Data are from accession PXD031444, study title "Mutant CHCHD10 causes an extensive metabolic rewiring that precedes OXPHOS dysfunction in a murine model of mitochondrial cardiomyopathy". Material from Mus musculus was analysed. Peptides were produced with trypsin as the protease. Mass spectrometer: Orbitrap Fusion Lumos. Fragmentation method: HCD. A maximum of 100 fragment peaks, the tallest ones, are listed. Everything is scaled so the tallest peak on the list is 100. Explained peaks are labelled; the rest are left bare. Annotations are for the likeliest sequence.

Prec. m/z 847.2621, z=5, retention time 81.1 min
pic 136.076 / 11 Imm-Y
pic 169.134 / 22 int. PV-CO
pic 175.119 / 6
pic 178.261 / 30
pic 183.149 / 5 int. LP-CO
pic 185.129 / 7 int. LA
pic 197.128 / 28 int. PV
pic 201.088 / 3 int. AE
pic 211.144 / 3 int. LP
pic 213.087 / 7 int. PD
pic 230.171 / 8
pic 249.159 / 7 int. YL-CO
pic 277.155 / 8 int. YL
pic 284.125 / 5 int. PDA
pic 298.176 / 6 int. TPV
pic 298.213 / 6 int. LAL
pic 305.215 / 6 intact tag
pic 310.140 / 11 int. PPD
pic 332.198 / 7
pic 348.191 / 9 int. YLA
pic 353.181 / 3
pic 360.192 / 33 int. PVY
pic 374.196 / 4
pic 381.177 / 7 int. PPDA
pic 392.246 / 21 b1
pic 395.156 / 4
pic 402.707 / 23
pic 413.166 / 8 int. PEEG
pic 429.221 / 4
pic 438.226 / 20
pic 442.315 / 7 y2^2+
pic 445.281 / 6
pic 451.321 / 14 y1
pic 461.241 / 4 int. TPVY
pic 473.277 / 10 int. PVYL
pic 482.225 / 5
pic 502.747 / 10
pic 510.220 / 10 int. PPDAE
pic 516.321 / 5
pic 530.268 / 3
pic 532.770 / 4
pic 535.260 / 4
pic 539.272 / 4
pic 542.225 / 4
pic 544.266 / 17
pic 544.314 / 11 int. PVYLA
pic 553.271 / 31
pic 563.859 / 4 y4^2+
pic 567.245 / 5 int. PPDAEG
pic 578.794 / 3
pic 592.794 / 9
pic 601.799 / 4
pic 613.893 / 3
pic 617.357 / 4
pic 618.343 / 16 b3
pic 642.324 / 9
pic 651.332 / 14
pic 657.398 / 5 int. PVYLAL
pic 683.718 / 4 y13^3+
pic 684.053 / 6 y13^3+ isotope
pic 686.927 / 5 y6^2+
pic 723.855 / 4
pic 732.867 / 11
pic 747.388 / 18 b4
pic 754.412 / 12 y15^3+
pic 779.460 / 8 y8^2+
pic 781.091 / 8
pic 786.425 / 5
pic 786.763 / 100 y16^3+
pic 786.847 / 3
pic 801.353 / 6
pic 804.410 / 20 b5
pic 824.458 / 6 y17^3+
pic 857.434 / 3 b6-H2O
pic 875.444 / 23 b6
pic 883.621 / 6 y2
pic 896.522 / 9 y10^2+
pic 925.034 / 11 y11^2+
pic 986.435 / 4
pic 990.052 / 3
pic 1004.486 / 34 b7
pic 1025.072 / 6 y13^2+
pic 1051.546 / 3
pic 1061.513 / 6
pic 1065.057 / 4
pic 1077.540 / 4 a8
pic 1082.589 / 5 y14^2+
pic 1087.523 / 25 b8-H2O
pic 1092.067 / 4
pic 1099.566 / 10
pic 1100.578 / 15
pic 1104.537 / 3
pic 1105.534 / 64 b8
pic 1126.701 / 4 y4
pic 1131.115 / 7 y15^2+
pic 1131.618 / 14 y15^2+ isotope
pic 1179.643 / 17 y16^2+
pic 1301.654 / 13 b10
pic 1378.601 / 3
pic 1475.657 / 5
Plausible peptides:
1) [TMTpro]-SPEEGAETPVYLALLPPDAEGPHGQFVQDK[TMTpro]K[TMTpro] (very strong)
PTMs: a TMTpro tag on the N-terminus, a TMTpro tag on K30 and a TMTpro tag on K31
Elemental formula: C173[13C]21H302N40[15N]6O58
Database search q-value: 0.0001
Precursor neutral mass: 4231.274 Da